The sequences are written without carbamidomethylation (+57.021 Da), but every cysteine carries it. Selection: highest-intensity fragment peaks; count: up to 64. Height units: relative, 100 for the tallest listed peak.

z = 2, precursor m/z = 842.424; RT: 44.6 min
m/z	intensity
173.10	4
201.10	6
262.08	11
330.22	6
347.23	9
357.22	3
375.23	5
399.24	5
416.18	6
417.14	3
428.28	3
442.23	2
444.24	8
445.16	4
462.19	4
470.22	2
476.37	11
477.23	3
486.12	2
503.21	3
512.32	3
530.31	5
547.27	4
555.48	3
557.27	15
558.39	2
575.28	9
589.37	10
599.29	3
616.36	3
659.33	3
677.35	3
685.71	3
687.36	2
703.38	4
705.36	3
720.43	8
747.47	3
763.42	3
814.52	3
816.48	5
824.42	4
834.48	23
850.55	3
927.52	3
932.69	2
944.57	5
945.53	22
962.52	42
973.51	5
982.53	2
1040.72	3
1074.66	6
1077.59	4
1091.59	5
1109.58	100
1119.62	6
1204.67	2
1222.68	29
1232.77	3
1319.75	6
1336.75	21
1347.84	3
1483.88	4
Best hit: EAFNLFQNMLESIK
Confidence: confident
Next best: n/a
Monoisotopic mass: 1682.8338 Da | Explained intensity: 73% | Cleavages seen: 10 of 13 | Measured neutral mass: 1682.833 Da | Order not fixed by the main ion series: E1-A2, S12-K14
Assignments: 1109.58: y9+ | 962.52: y8+ | 1222.68: y10+ | 834.48: y7+ | 945.53: y8-NH3+ | 1336.75: y11+ | 557.27: b5-H2O+ | 476.37: y4+ | 589.37: y5+ | 347.23: y3+ | 575.28: b5+ | 444.24: b4-H2O+ | 720.43: y6+ | 201.10: b2+ | 944.57: y8-H2O+ | 816.48: y7-H2O+ | 1091.59: y9-H2O+ | 462.19: b4+ | 1077.59: b9-H2O+ | 1483.88: y12+ | 547.27: a5+ | 703.38: y6-NH3+ | 173.10: a2+ | 477.23: y4+ iso1 | 850.55: b7+ | 555.48: y9++ | 705.36: b6-NH3+ | 1204.67: y10-H2O+

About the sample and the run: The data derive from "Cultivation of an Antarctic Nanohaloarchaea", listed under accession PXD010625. Conditions of this sample: run type: fraction series; organism: Candidatus Nanohaloarchaeum antarcticus with Halorubrum lacusprofundi (enrichment co-culture); material: cells (whole cell protein extract); extract: SDS-PAGE gel slice, in-gel trypsin digest; fraction: gel slice 95-175 kDa. Protease for the digest: trypsin. The data come from Orbitrap Fusion Lumos. Fragment tolerance: 0.5 m/z.